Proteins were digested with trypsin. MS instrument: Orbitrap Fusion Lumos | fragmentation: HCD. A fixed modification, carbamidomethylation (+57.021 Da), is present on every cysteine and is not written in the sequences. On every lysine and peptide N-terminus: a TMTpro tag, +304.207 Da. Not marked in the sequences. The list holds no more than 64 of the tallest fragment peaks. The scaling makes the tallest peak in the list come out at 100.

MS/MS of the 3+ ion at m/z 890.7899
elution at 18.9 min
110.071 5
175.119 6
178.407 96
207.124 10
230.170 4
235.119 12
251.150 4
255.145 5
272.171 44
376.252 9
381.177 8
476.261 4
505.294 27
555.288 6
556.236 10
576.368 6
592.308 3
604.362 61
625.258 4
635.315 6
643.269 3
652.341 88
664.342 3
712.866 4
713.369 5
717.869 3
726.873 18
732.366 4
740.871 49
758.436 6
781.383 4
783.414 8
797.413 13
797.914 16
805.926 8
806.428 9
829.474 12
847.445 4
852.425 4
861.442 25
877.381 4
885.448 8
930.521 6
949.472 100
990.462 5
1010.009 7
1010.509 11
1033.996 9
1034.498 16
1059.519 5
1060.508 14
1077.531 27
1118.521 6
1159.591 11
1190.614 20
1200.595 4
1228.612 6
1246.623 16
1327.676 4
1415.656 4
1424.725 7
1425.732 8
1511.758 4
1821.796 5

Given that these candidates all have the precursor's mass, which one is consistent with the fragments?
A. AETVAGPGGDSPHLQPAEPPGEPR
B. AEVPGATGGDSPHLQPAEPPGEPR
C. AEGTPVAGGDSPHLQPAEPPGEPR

B - AEVPGATGGDSPHLQPAEPPGEPR. b and y ions matched to peaks: 23 for A, 27 for B and 23 for C.

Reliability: 0.99
Matched peaks: y1 +R (175.119), y2 +P (272.171), y5 +PGE (555.288), y6 +P (652.341), y7 +E (781.383), y8 +A (852.425), y9 +P (949.472), y10 +Q (1077.531), y11 +L (1190.614), y12 +H (1327.676), y12++ (664.342), y13 +P (1424.725), y13++ (712.866), y14 +S (1511.758), y21++ (1033.996), b1 +A (376.252), b2 +E (505.294), b3 +V (604.362), b5 +PG (758.436), b6 +A (829.474), b7 +T (930.521), b10 +GGD (1159.591), b11 +S (1246.623), b13++ +PH (740.871), b14++ +L (797.413), b15++ +Q (861.442), b18++ +PAE (1010.009), y2-NH3 (255.145), y6-NH3 (635.315), y10-H2O (1059.519), y10-NH3 (1060.508), b11-H2O (1228.612), a3 (576.368), PH-CO internal (207.124), PH internal (235.119), HL internal (251.150), EPPG internal (381.177), PHLQ internal (476.261), H immonium (110.071), y13++ 13C (713.369), b14++ 13C (797.914), b18++ 13C (1010.509), y21++ 13C (1034.498), y13 13C (1425.732)